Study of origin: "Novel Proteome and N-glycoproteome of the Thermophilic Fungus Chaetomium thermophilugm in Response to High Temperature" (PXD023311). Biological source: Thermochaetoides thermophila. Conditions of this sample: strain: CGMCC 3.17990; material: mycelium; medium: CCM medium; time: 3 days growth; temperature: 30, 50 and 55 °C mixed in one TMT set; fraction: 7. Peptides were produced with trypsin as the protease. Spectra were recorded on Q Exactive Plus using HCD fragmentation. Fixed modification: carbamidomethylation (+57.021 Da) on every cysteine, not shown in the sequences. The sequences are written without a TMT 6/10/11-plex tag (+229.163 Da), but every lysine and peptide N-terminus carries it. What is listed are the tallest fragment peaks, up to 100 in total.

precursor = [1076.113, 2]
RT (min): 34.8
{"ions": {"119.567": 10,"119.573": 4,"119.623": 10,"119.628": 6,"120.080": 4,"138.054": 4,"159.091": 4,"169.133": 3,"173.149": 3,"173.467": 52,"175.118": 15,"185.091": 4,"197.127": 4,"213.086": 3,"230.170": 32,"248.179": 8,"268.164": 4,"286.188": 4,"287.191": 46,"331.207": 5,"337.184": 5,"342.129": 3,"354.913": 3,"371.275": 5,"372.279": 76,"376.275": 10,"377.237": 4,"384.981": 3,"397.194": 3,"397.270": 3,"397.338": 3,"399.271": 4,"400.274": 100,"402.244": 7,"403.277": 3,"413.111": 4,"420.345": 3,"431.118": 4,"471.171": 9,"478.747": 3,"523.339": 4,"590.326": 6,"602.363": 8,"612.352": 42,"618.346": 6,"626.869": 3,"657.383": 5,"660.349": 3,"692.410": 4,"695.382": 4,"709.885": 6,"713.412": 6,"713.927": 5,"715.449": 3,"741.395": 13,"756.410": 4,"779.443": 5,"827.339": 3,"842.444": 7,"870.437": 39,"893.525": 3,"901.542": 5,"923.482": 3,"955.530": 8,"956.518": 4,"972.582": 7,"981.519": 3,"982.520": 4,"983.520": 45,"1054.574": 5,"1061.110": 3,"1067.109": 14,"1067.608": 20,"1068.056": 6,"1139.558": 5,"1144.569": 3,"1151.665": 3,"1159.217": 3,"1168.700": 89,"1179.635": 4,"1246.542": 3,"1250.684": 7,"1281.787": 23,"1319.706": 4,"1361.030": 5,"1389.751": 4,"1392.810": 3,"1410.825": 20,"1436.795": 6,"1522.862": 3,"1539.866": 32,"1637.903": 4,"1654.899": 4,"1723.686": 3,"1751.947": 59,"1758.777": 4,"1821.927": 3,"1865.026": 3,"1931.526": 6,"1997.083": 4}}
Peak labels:
m/z 175.118: y_1
m/z 331.207: y_3
m/z 402.244: y_4
m/z 602.363: y_6
m/z 715.449: y_7
m/z 901.542: y_9
m/z 972.582: y_10
m/z 1168.700: y_12
m/z 1281.787: y_13
m/z 1410.825: y_14
m/z 1539.866: y_15
m/z 1654.899: y_16
m/z 1751.947: y_17
m/z 1865.026: y_18
m/z 287.191: b_1
m/z 400.274: b_2
m/z 612.352: b_4
m/z 741.395: b_5
m/z 870.437: b_6
m/z 983.520: b_7
m/z 1179.635: b_9
m/z 1250.684: b_10
m/z 1151.665: y_12-NH3
m/z 1392.810: y_14-H2O
m/z 1319.706: b_11-H2O
m/z 372.279: a_2
m/z 842.444: a_6
m/z 955.530: a_7
m/z 1067.109: parent-H2O++
m/z 169.133: PV-CO internal
m/z 185.091: PD-CO internal
m/z 197.127: PV internal
m/z 213.086: PD internal
m/z 268.164: PVA internal
m/z 342.129: PDE internal
m/z 471.171: PDEE internal
m/z 230.170: intact tag
m/z 1067.608: parent-H2O++ iso1
First choice: GIPDEELPVASVLSIAGVR
Estimated confidence: confident
Modified residues: only the fixed ones; Elemental formula: C93[13C]4H164N23[15N]O30; Calculated monoisotopic mass: 2150.2150 Da; Organism: Chaetomium thermophilum; Precursor neutral mass: 2150.211 Da